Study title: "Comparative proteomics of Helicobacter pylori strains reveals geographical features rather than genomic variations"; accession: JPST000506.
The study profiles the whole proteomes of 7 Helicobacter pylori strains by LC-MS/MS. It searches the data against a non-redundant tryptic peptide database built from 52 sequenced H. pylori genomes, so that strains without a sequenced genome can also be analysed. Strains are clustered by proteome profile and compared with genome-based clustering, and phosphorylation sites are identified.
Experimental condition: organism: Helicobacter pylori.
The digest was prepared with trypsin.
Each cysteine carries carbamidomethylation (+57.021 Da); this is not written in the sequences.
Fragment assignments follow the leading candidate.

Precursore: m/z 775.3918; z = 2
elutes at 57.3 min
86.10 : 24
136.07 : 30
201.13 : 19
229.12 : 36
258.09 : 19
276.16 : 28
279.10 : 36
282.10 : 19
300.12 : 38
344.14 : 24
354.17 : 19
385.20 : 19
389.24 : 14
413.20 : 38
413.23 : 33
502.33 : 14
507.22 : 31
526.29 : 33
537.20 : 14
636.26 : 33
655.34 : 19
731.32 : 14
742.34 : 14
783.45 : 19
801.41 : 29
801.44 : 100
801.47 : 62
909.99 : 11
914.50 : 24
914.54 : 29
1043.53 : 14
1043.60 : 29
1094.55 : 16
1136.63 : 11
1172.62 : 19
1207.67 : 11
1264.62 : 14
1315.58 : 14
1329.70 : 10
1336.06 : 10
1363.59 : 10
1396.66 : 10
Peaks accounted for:
m/z 801.44: y_7
m/z 300.12: internal PSD
m/z 279.10: b_2
m/z 636.26: b_5
m/z 526.29: internal PSDLL
m/z 507.22: b_4
m/z 914.54: y_8
m/z 276.16: y_2
m/z 86.10: L/I immonium
m/z 783.45: y_7-H2O
m/z 655.34: internal PSDLLE
m/z 1172.62: y_10
m/z 502.33: y_4
m/z 389.24: y_3
Candidates, best first: {"YDVEEIPSDLLEK": "99%"}
PTMs: none; Formula: C69H108N14O26; Calculated monoisotopic mass: 1548.7559 Da; Bonds covered: 8 of 12; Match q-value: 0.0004; Protein's organism: Helicobacter pylori; Measured neutral mass: 1548.769 Da; Order not shown by the fragments: Y1-D2, P7-D9, E12-K13